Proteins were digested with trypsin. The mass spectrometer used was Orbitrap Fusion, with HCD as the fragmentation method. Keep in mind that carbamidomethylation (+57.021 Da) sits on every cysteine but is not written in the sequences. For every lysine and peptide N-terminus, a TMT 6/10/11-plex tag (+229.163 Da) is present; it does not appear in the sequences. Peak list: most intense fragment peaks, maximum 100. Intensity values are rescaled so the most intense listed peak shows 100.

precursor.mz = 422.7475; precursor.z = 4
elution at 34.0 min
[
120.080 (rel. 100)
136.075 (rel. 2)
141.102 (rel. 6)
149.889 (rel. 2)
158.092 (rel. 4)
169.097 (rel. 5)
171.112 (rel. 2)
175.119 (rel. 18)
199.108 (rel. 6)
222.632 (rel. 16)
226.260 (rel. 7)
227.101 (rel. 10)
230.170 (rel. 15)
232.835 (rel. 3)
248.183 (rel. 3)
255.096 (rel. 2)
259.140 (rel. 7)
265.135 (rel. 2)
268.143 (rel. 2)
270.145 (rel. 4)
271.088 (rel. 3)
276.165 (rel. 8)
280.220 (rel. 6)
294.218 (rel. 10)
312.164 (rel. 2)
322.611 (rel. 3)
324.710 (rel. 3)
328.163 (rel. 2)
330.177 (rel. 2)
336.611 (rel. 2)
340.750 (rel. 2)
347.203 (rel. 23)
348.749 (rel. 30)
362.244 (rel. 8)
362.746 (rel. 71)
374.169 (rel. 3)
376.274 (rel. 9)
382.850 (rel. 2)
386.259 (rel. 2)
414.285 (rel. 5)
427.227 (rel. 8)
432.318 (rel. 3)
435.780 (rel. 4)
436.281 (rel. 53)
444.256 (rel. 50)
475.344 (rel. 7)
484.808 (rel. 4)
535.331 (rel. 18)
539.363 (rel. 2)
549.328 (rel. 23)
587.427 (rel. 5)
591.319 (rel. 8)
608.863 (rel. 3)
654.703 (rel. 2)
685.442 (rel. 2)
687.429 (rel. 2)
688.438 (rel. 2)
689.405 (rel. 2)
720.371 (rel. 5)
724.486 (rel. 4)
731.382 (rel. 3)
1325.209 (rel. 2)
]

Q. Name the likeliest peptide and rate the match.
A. KHFPEFPATR
Match probability: 99%
Could also be: none found

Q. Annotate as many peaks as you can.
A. Imm-F at 120.080, int(PA-CO) at 141.102, y1-NH3 at 158.092, int(PA) at 169.097, y1 at 175.119, int(PE-CO) at 199.108, y4++ at 222.632, int(PE) at 227.101, intact tag at 230.170, y2-NH3 at 259.140, int(PAT) at 270.145, y2 at 276.165, b1++ at 294.218, y3-NH3 at 330.177, y3 at 347.203, b2++ at 362.746, int(FPE) at 374.169, y4-NH3 at 427.227, b3++ at 436.281, y4 at 444.256, b4++ at 484.808, b5++ at 549.328, b1 at 587.427, y5 at 591.319, y6 at 720.371, b2 at 724.486

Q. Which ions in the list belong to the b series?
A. b1, b2, b3, b4 and b5.

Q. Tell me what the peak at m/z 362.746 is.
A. It is b2++ at m/z 362.746: the first 2 residues (KH), charge 2+.